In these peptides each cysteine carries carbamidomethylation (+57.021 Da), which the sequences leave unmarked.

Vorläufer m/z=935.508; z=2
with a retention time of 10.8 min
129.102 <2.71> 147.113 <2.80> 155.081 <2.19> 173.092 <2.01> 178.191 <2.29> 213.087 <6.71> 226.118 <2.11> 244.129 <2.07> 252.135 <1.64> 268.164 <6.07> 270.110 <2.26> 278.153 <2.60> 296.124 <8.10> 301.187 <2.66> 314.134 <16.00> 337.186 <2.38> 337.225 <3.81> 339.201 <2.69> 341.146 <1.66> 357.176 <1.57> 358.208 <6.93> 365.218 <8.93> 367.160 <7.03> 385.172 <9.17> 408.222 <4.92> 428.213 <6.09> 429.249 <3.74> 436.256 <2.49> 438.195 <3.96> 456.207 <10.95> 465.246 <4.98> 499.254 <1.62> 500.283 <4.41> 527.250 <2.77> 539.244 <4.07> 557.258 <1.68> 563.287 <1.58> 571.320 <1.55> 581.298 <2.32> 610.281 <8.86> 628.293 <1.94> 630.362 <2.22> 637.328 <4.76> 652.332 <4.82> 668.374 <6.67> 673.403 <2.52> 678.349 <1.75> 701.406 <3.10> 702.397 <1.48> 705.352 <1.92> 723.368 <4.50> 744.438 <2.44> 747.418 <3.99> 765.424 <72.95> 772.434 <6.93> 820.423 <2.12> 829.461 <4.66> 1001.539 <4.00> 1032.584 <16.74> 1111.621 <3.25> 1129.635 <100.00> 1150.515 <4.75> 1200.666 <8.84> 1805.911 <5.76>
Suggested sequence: ATLPDTAAPPGLPPAAAGPGK (confident, 99%)
Formula: C84H136N22O26
Measured neutral mass: 1869.001 Da
Assigned peaks:
129.102 <2.71>(y1-H2O) 147.113 <2.80>(y1) 155.081 <2.19>(b2-H2O) 173.092 <2.01>(b2) 178.191 <2.29>(unassigned) 213.087 <6.71>(internal PD) 226.118 <2.11>(internal AGP) 244.129 <2.07>(internal TAA) 252.135 <1.64>(internal PPG) 268.164 <6.07>(b3-H2O) 270.110 <2.26>(unassigned) 278.153 <2.60>(unassigned) 296.124 <8.10>(internal PDT-H2O) 301.187 <2.66>(y3) 314.134 <16.00>(internal PDT) 337.186 <2.38>(internal AAPP) 337.225 <3.81>(unassigned) 339.201 <2.69>(unassigned) 341.146 <1.66>(unassigned) 357.176 <1.57>(unassigned) 358.208 <6.93>(y4) 365.218 <8.93>(b4-H2O) 367.160 <7.03>(unassigned) 385.172 <9.17>(internal PDTA) 408.222 <4.92>(internal PPAAA) 428.213 <6.09>(unassigned) 429.249 <3.74>(y5) 436.256 <2.49>(unassigned) 438.195 <3.96>(unassigned) 456.207 <10.95>(internal PDTAA) 465.246 <4.98>(internal PPAAAG) 499.254 <1.62>(unassigned) 500.283 <4.41>(y6) 527.250 <2.77>(unassigned) 539.244 <4.07>(unassigned) 557.258 <1.68>(unassigned) 563.287 <1.58>(unassigned) 571.320 <1.55>(y7) 581.298 <2.32>(b6-H2O) 610.281 <8.86>(unassigned) 628.293 <1.94>(unassigned) 630.362 <2.22>(unassigned) 637.328 <4.76>(unassigned) 652.332 <4.82>(b7-H2O) 668.374 <6.67>(y8) 673.403 <2.52>(unassigned) 678.349 <1.75>(unassigned) 701.406 <3.10>(unassigned) 702.397 <1.48>(unassigned) 705.352 <1.92>(unassigned) 723.368 <4.50>(b8-H2O) 744.438 <2.44>(unassigned) 747.418 <3.99>(unassigned) 765.424 <72.95>(y9) 772.434 <6.93>(unassigned) 820.423 <2.12>(b9-H2O) 829.461 <4.66>(unassigned) 1001.539 <4.00>(unassigned) 1032.584 <16.74>(y12) 1111.621 <3.25>(unassigned) 1129.635 <100.00>(y13) 1150.515 <4.75>(unassigned) 1200.666 <8.84>(y14) 1805.911 <5.76>(unassigned)

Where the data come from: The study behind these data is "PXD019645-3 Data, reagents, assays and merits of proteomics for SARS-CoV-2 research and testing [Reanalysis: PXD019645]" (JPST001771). Sample conditions: material: cells. Digested with trypsin. MS used: Orbitrap Fusion Lumos.